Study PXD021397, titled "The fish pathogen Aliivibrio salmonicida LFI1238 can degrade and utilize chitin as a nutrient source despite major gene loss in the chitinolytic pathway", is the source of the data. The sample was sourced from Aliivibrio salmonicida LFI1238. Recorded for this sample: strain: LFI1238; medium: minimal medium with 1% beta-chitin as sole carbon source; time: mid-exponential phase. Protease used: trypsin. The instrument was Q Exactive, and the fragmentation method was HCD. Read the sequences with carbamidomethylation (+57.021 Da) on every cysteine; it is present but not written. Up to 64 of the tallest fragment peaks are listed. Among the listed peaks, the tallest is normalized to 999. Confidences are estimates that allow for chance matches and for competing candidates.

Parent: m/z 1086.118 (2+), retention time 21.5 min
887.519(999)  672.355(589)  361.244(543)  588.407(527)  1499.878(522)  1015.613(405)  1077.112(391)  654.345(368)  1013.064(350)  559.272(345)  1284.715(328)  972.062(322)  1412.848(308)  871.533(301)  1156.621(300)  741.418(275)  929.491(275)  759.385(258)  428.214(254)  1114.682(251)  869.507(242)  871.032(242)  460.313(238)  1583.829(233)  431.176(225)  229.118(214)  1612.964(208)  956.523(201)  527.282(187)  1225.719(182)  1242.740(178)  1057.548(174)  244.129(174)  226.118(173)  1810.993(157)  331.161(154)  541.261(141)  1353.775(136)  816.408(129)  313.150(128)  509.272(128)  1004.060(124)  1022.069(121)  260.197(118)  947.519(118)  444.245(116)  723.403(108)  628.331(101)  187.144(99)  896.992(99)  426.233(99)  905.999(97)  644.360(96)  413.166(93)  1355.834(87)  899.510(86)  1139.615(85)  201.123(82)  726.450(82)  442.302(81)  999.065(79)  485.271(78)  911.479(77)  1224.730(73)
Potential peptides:
1. IDSDKLSGLQVKPSDKVTIK (confident)
PTMs: none
Chemical formula: C95H167N25O32
Theoretical neutral mass: 2170.2209 Da
Intensity explained: 89%
Protein's organism: Aliivibrio salmonicida
Residues the ladder does not order: I1-D2, S3-D4, P13-D15
Fragment assignments:
887.519(999)[y8]  672.355(589)[b6]  361.244(543)[y3]  588.407(527)[y5]  1499.878(522)[y14]  1015.613(405)[y9]  1077.112(391)[parent-H2O++]  654.345(368)[b6-H2O]  1013.064(350)[b19++]  559.272(345)[b5]  1284.715(328)[b12]  972.062(322)[y18++]  1412.848(308)[y13]  871.533(301)[y16++ iso1]  1156.621(300)[b11]  741.418(275)[n/a]  929.491(275)[b9]  759.385(258)[b7]  428.214(254)[internal-KPSD]  1114.682(251)[y10]  869.507(242)[y8-H2O]  871.032(242)[y16++]  460.313(238)[y4]  1583.829(233)[b15]  431.176(225)[b4]  229.118(214)[b2]  1612.964(208)[y15]  956.523(201)[b18++]  527.282(187)[internal-PSDKV]  1225.719(182)[y11-NH3]  1242.740(178)[y11]  1057.548(174)[b10]  244.129(174)[internal-DK]  226.118(173)[n/a]  1810.993(157)[b17]  331.161(154)[internal-SDK]  541.261(141)[b5-H2O]  1353.775(136)[n/a]  816.408(129)[b8]  313.150(128)[internal-SDK-H2O]  509.272(128)[n/a]  1004.060(124)[b19-H2O++]  1022.069(121)[n/a]  260.197(118)[y2]  947.519(118)[b18-H2O++]  444.245(116)[internal-SDKL]  723.403(108)[n/a]  628.331(101)[internal-PSDKVT]  187.144(99)[n/a]  896.992(99)[b17-H2O++]  426.233(99)[n/a]  905.999(97)[b17++]  644.360(96)[a6]  413.166(93)[b4-H2O]  1355.834(87)[y12]  899.510(86)[n/a]  1139.615(85)[n/a]  201.123(82)[a2]  726.450(82)[n/a]  442.302(81)[y4-H2O]  999.065(79)[n/a]  485.271(78)[n/a]  911.479(77)[b9-H2O]  1224.730(73)[y11-H2O]